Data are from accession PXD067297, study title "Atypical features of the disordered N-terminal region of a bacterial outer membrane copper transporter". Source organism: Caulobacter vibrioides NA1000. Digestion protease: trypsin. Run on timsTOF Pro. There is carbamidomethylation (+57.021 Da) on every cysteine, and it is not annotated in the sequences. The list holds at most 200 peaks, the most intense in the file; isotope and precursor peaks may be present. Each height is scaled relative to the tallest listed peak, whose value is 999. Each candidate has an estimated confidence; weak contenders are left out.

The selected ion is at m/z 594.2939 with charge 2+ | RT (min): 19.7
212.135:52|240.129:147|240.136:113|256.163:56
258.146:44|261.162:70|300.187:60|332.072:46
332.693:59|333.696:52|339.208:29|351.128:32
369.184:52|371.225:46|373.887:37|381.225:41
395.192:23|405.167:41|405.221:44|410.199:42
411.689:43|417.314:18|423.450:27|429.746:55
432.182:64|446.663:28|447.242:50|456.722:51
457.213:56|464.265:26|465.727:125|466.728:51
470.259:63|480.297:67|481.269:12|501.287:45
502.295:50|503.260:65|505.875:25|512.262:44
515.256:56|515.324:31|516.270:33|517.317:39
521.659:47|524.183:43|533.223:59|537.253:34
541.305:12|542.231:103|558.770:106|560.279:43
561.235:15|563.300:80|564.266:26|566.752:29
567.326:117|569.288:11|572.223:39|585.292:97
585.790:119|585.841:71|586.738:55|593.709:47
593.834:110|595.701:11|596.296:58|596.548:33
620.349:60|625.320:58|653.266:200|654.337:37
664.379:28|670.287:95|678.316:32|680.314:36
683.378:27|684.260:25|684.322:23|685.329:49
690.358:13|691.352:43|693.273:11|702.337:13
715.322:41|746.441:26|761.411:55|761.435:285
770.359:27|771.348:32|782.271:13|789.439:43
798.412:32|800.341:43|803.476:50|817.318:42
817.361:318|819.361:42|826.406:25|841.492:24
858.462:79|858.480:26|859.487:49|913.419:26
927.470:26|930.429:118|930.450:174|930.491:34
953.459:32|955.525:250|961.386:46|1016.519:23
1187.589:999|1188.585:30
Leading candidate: ASVLFQHRDD
Confidence in the match: 99%
Modifications: none
Calculated mass: 1186.5731 Da
Error: +0.1 ppm
Matched intensity: 26%
Backbone bonds with an ion: 8 of 9
Protein match: TonB-dependent receptor (CCNA_02048, A0A0H3C9P0)
Location: 207-216
Measured neutral mass: 1186.573 Da
Cleavage: one end was not made by the enzyme
Order not shown by the fragments: none
Marked peaks: {"240.136": "b3-H2O", "258.146": "b3", "371.225": "b4", "405.167": "y3", "456.722": "y7-H2O++", "457.213": "y7-NH3++", "465.727": "y7++", "470.259": "b8++", "515.256": "y8++", "537.253": "internal-QHRD", "542.231": "y4", "558.770": "y9++", "569.288": "internal-FQHR", "585.292": "prec-H2O++", "585.790": "prec-NH3++", "653.266": "y5-NH3", "670.287": "y5", "800.341": "y6-NH3", "817.361": "y6", "913.419": "y7-NH3", "930.450": "y7"}